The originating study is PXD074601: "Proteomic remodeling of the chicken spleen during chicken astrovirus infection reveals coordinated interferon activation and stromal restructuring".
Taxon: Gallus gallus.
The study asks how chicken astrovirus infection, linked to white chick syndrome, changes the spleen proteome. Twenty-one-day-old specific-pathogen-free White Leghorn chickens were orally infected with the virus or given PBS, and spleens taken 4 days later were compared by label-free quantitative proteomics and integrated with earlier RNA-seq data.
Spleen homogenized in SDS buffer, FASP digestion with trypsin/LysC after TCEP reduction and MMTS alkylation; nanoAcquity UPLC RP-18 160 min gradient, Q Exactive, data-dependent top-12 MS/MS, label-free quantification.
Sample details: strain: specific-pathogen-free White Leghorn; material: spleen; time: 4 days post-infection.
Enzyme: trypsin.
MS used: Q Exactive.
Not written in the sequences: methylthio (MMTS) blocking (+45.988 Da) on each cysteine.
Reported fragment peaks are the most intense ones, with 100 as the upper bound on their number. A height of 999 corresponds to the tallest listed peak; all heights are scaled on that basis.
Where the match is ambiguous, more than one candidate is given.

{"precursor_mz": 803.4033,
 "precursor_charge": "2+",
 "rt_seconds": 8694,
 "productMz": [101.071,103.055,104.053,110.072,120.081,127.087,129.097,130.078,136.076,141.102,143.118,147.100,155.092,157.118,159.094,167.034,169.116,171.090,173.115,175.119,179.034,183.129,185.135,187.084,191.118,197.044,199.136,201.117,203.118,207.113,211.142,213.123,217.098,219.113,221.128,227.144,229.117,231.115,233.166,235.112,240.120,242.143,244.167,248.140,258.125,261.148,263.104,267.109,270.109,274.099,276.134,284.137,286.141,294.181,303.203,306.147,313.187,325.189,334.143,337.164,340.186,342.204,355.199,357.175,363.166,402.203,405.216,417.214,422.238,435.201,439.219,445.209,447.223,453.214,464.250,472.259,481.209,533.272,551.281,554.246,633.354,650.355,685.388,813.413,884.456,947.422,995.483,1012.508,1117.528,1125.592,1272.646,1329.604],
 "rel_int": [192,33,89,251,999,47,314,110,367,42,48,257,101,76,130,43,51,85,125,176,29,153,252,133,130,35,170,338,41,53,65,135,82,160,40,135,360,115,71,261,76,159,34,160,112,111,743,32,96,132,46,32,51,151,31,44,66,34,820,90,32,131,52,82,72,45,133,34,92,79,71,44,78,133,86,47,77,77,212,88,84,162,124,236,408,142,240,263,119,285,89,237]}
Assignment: FDAFLQAYVEQFK [very high]
Modifications: none
Molecular formula: C78H108N16O21
Cleavages seen: 10 of 12
Measured neutral mass: 1604.792 Da
Peaks accounted for:
* 101.071 = immonium Q
* 120.081 = immonium F
* 136.076 = immonium Y
* 191.118 = internal-AF-CO
* 219.113 = internal-AF
* 229.117 = internal-VE
* 235.112 = a2
* 248.140 = internal-QF-CO
* 263.104 = b2
* 276.134 = internal-QF
* 294.181 = y2
* 306.147 = a3
* 313.187 = internal-LQA
* 334.143 = b3
* 357.175 = internal-VEQ
* 363.166 = internal-QAY
* 405.216 = y3-NH3
* 422.238 = y3
* 447.223 = internal-DAFL
* 453.214 = a4
* 481.209 = b4
* 533.272 = y4-H2O
* 551.281 = y4
* 650.355 = y5
* 813.413 = y6
* 884.456 = y7
* 995.483 = y8-NH3
* 1012.508 = y8
* 1125.592 = y9
* 1272.646 = y10